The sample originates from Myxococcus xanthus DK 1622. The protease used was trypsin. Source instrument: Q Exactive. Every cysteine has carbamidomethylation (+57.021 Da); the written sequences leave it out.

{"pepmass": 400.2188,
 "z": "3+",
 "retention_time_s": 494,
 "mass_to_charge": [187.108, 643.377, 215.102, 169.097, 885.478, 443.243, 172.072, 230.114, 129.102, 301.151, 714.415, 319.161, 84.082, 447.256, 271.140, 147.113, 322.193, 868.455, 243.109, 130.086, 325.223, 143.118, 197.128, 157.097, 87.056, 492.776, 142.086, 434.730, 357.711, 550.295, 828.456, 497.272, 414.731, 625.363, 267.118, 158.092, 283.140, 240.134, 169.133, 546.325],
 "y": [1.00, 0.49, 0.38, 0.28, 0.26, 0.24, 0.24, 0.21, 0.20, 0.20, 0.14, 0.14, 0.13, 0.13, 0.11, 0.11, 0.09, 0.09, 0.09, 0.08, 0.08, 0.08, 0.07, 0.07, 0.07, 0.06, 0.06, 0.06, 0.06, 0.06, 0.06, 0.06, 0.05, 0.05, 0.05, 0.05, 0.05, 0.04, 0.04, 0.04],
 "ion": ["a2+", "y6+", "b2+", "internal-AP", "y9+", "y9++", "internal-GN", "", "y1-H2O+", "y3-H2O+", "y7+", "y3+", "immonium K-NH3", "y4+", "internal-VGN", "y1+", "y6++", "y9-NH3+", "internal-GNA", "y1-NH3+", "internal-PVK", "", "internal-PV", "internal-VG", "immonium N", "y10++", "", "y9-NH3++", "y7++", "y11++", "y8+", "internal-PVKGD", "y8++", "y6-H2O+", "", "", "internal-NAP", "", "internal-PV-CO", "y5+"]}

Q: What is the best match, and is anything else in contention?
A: VDVGNAPVKGDK
Probability: 0.99
Alternative assignments: none

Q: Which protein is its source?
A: DSBA-like thioredoxin domain protein (MXAN_3206, Q1D7G6), residues 375 to 386.